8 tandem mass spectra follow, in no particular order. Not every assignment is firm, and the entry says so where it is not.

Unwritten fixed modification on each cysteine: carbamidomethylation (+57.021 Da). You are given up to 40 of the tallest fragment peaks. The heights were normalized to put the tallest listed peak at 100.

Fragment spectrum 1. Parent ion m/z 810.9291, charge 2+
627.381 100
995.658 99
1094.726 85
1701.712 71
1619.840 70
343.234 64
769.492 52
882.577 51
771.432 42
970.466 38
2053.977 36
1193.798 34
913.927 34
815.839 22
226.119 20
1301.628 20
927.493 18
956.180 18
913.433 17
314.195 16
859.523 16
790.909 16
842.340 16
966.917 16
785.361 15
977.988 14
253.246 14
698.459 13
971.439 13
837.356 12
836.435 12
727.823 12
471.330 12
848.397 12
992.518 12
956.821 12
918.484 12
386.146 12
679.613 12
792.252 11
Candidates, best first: no confident match

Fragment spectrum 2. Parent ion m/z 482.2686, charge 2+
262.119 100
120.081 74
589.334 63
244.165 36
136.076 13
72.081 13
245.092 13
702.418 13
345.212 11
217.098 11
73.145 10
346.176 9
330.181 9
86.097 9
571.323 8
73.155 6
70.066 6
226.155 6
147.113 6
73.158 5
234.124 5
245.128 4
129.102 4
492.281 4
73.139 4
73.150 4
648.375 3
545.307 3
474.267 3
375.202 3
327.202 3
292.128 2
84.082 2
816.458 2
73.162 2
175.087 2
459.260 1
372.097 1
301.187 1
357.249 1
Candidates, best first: unknown

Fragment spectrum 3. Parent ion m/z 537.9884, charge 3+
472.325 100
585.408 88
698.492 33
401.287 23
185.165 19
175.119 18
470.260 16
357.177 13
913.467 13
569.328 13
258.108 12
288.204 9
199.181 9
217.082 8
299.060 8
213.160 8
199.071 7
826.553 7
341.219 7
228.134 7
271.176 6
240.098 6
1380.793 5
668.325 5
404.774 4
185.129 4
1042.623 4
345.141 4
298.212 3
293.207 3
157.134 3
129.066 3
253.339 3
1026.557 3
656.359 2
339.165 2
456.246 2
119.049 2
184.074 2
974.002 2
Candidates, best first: not identified

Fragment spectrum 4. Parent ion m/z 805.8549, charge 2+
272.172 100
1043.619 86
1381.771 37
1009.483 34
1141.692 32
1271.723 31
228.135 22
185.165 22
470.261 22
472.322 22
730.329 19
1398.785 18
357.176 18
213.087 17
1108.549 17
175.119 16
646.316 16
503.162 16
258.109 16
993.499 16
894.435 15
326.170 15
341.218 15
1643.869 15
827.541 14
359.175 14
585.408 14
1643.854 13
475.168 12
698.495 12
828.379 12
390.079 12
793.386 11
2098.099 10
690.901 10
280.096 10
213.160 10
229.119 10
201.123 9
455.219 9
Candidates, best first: not identified

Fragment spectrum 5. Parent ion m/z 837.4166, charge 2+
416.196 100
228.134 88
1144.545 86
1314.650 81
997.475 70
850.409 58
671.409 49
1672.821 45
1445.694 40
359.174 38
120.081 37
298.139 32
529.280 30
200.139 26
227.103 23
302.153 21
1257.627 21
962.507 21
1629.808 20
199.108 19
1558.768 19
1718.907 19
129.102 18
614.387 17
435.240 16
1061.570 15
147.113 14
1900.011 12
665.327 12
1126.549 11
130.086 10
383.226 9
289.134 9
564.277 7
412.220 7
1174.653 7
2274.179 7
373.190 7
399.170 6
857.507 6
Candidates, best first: unidentified

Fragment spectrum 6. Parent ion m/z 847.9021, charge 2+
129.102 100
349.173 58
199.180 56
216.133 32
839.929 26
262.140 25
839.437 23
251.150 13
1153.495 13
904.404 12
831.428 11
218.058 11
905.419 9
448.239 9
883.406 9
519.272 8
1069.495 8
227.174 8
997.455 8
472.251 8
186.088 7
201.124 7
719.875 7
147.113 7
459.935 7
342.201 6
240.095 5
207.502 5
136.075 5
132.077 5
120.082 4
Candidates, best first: no peptide assigned

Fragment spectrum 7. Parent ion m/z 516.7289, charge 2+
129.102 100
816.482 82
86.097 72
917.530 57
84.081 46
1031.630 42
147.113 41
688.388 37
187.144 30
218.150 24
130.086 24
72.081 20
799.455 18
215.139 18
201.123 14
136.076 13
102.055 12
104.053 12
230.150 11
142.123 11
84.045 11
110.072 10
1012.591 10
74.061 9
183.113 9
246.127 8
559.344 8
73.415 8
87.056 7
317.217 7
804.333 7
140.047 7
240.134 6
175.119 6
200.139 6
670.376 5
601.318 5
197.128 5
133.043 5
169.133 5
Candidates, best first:
- EVMEEMHK | tentative
Peak annotations: 129.10 (y1-H2O) | 84.08 (immonium K-NH3) | 147.11 (y1) | 130.09 (y1-NH3) | 72.08 (immonium V) | 201.12 (a2) | 102.06 (a1) | 104.05 (immonium M) | 84.05 (immonium E-H2O) | 110.07 (immonium H) | 804.33 (y6)

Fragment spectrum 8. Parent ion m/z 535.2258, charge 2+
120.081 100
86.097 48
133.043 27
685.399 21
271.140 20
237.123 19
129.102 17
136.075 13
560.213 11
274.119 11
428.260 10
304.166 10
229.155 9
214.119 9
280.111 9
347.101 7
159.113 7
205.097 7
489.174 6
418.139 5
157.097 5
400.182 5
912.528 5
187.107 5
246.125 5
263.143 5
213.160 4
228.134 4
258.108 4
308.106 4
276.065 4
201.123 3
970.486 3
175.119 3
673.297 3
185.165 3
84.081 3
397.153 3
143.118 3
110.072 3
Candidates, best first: no reliable match

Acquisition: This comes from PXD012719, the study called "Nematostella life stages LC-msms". The sample was obtained from Nematostella vectensis. Protease: trypsin. Note that the instrument was Q Exactive. Note that fragments of known charge are reported as if singly charged.